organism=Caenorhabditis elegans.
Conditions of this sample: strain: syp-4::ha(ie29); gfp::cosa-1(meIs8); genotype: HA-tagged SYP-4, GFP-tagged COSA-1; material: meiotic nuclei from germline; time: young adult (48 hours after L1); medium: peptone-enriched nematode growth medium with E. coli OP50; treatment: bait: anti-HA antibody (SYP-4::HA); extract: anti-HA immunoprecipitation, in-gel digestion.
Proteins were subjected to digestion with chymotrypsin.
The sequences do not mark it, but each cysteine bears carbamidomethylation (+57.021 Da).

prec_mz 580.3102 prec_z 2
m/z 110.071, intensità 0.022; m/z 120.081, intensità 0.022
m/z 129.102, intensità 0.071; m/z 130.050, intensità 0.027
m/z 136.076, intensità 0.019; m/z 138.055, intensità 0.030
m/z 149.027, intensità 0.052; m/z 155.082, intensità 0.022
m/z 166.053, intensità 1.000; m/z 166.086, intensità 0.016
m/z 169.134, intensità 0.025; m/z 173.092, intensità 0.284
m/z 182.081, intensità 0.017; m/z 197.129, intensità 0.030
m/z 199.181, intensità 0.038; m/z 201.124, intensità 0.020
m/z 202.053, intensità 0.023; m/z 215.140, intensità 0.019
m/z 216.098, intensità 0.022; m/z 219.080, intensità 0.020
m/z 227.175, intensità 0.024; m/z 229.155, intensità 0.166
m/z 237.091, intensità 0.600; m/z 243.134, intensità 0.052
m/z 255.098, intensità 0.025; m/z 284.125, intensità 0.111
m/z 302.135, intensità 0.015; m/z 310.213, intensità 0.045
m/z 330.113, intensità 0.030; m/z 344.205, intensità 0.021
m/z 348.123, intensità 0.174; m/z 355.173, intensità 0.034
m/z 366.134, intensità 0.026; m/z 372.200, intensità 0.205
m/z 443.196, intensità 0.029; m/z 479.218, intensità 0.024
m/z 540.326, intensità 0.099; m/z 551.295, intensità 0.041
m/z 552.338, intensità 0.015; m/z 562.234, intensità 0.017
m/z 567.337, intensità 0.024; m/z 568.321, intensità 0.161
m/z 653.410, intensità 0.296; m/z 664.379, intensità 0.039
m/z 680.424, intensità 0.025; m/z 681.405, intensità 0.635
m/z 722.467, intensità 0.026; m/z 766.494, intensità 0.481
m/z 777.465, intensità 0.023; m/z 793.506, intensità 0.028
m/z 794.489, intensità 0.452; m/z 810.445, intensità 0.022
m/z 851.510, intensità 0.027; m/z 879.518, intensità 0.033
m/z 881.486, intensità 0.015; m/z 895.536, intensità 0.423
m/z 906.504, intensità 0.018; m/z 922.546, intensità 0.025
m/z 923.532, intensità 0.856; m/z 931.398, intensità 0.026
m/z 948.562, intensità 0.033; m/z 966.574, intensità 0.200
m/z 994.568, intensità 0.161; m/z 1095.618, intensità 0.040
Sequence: TNRPVLIEAM[Oxidation] [almost certain, 99%]
Elemental formula: C49H86N14O16S; Monoisotopic mass: 1158.6067 Da; Bonds covered: 7 of 9; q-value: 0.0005; From protein: 2-oxoisovalerate dehydrogenase subunit alpha, mitochondrial (bckd-1A, O45924); Organism: Caenorhabditis elegans; Specificity: one end was not made by the enzyme; Residues the ladder does not order: T1-N2, P4-V5
Annotation:
m/z 110.071, intensità 0.022 none; m/z 120.081, intensità 0.022 none
m/z 129.102, intensità 0.071 none; m/z 130.050, intensità 0.027 none
m/z 136.076, intensità 0.019 none; m/z 138.055, intensità 0.030 none
m/z 149.027, intensità 0.052 none; m/z 155.082, intensità 0.022 none
m/z 166.053, intensità 1.000 y_1; m/z 166.086, intensità 0.016 none
m/z 169.134, intensità 0.025 PV-CO internal; m/z 173.092, intensità 0.284 y_2-CH4SO
m/z 182.081, intensità 0.017 none; m/z 197.129, intensità 0.030 PV internal
m/z 199.181, intensità 0.038 LI-CO internal; m/z 201.124, intensità 0.020 none
m/z 202.053, intensità 0.023 none; m/z 215.140, intensità 0.019 IE-CO internal
m/z 216.098, intensità 0.022 b_2; m/z 219.080, intensità 0.020 y_2-H2O
m/z 227.175, intensità 0.024 LI internal; m/z 229.155, intensità 0.166 none
m/z 237.091, intensità 0.600 y_2; m/z 243.134, intensità 0.052 IE internal
m/z 255.098, intensità 0.025 none; m/z 284.125, intensità 0.111 none
m/z 302.135, intensità 0.015 y_3-CH4SO; m/z 310.213, intensità 0.045 PVL internal
m/z 330.113, intensità 0.030 none; m/z 344.205, intensità 0.021 a_3
m/z 348.123, intensità 0.174 y_3-H2O; m/z 355.173, intensità 0.034 b_3-NH3
m/z 366.134, intensità 0.026 y_3; m/z 372.200, intensità 0.205 b_3
m/z 443.196, intensità 0.029 none; m/z 479.218, intensità 0.024 y_4
m/z 540.326, intensità 0.099 a_5; m/z 551.295, intensità 0.041 b_5-NH3
m/z 552.338, intensità 0.015 PVLIE internal; m/z 562.234, intensità 0.017 none
m/z 567.337, intensità 0.024 none; m/z 568.321, intensità 0.161 b_5
m/z 653.410, intensità 0.296 a_6; m/z 664.379, intensità 0.039 b_6-NH3
m/z 680.424, intensità 0.025 none; m/z 681.405, intensità 0.635 b_6
m/z 722.467, intensità 0.026 none; m/z 766.494, intensità 0.481 a_7
m/z 777.465, intensità 0.023 b_7-NH3; m/z 793.506, intensità 0.028 none
m/z 794.489, intensità 0.452 b_7; m/z 810.445, intensità 0.022 none
m/z 851.510, intensità 0.027 none; m/z 879.518, intensità 0.033 none
m/z 881.486, intensità 0.015 none; m/z 895.536, intensità 0.423 a_8
m/z 906.504, intensità 0.018 b_8-NH3; m/z 922.546, intensità 0.025 none
m/z 923.532, intensità 0.856 b_8; m/z 931.398, intensità 0.026 none
m/z 948.562, intensità 0.033 none; m/z 966.574, intensità 0.200 a_9
m/z 994.568, intensità 0.161 b_9; m/z 1095.618, intensità 0.040 none